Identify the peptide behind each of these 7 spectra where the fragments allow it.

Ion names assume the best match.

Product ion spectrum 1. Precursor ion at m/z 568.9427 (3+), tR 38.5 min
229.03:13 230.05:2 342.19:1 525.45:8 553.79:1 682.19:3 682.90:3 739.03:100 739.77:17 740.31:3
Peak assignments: y13²⁺ (739.03) | b2 +VE (229.03)
Candidates:
  VEEQAILDAMAEETR (0.60)

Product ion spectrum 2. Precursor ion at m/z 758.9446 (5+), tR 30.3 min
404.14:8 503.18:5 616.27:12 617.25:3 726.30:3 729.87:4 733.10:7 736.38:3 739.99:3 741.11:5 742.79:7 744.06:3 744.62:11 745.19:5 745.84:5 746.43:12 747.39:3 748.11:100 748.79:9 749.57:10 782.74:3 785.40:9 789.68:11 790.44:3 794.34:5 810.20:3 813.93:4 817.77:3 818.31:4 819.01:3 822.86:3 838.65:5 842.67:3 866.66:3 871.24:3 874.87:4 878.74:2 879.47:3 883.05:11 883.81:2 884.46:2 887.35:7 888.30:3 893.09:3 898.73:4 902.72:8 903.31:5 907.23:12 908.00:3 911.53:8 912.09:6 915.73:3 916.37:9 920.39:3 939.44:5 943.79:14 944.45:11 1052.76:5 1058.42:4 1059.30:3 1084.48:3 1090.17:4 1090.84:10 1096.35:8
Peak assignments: y3 +QTR (404.14) | y4 +V (503.18) | y5 +L (616.27) | y5 M+1 (617.25)
Candidates:
  QDGHLWCSTTSNYEQDQKYSFCTDHTVLVQTR (0.60)

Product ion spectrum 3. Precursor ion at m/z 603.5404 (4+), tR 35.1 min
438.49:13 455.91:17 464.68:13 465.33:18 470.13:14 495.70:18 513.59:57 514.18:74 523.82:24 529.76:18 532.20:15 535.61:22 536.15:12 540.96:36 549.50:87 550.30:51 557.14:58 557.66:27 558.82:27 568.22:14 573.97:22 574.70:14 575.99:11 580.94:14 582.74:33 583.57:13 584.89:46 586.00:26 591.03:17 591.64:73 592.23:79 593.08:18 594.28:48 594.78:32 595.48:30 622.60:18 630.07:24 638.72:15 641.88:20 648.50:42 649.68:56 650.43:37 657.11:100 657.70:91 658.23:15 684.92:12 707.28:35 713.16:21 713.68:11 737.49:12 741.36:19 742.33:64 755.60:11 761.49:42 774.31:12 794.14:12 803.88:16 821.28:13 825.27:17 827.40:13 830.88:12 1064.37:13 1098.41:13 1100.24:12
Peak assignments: y11²⁺ (557.14) | y13²⁺ +LS (657.70) | y16²⁺ +CGL (794.14) | b6 (825.27) | b7²⁺ +C (464.68) | b9 +GL (1098.41) | b11²⁺ +LS (649.68) | b15²⁺ (821.28) | b4-NH3 (532.20) | y15²⁺ or b13²⁺ (742.33)
Candidates:
  YQKEEFCGLLSSPTGPLSSCHK (0.99)
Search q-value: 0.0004
Protein's organism: Homo sapiens
Stretches of unproven order: Y1-F6, G8-L9, L10-S11, S12-G15, P16-K22

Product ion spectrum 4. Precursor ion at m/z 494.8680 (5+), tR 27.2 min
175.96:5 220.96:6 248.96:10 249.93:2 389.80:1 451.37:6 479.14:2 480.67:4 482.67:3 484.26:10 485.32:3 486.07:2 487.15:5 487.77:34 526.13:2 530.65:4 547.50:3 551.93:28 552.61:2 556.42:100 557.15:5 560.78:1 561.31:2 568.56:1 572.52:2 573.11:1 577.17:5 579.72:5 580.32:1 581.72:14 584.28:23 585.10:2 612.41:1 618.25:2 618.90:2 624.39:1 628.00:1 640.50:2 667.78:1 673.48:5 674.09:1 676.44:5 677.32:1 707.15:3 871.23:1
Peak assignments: y4 (487.15) | y10²⁺ (584.28) | y12²⁺ +PS (676.44) | y12³⁺ (451.37) | y17³⁺ (640.50) | y18³⁺ +V (673.48) | y19³⁺ +T (707.15) | b2 +FT (248.96) | b5 +CTV (551.93) | a2 (220.96)
Candidates:
  FTCTVTHTDLPSPLKQTISRPK (0.99)
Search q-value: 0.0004
Stretches of unproven order: F1-T2, T6-L10, P11-S12, P13-I18, S19-K22

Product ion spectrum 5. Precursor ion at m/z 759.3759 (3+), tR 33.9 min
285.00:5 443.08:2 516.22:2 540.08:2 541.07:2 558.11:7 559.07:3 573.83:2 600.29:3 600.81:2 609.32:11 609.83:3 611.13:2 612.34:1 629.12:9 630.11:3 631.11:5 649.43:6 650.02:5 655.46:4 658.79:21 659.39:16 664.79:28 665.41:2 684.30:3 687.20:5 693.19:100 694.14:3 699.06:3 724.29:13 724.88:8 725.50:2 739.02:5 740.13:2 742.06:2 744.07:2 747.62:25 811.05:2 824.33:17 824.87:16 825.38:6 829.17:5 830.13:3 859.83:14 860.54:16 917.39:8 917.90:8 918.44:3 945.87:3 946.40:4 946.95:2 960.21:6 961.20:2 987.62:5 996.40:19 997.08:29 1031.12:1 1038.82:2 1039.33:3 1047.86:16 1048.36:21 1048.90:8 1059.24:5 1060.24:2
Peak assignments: y2 +CY (285.00) | y4 +GT (443.08) | y5 +D (558.11) | y6 +A (629.12) | y8 +AE (829.17) | y9 +M (960.21) | y10 +V (1059.24) | b12²⁺ (609.32) | b13²⁺ +V (658.79) | b14²⁺ +M (724.29) | b16²⁺ +AE (824.33) | b17²⁺ +A (859.83) | b18²⁺ +D (917.39) | b20²⁺ +GT (996.40) | b20³⁺ (664.79) | b21²⁺ +C (1048.36) | y5-H2O (540.08) | b21-H2O³⁺ (693.19) | y5 M+1 (559.07) | y6 M+1 (630.11) | y8 M+1 (830.13) | y9 M+1 (961.20) | y10 M+1 (1060.24)
Candidates:
  LAGKPTHINVSVVMAEADGTCY (0.90)
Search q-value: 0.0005
Protein's organism: Homo sapiens
Stretches of unproven order: L1-V12, A15-E16, G19-T20

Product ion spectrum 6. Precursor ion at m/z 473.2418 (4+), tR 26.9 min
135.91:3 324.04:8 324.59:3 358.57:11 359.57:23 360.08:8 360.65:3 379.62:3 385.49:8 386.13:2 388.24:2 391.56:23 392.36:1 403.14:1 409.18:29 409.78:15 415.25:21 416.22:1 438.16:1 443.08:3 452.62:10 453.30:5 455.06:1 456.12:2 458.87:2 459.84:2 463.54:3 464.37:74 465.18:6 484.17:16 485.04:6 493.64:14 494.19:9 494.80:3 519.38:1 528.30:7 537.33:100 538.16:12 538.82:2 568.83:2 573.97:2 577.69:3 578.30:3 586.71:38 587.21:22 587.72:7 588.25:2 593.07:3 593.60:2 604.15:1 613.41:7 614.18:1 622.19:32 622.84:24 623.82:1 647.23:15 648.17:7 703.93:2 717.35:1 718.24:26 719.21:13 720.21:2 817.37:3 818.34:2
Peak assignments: nothing assigned
Candidates: none found

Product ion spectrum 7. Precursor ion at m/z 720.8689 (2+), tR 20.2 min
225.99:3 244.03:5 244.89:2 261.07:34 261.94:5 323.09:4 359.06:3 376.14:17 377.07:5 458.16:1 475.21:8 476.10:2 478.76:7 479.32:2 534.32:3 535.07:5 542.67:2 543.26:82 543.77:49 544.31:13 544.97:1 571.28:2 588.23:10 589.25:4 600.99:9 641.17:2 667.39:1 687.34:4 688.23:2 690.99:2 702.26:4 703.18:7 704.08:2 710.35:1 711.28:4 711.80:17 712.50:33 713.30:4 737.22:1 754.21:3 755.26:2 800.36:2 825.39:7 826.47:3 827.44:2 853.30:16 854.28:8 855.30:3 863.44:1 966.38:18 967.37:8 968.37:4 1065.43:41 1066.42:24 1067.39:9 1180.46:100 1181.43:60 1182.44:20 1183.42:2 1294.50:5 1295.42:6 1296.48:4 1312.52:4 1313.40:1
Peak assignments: nothing assigned
Candidates: no confident match

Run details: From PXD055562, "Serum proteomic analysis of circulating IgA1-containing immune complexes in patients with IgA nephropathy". The origin of the sample is Homo sapiens. The digest was prepared with trypsin. Run on LTQ Orbitrap Velos. MS2 resolution: low (0.5 m/z tolerance).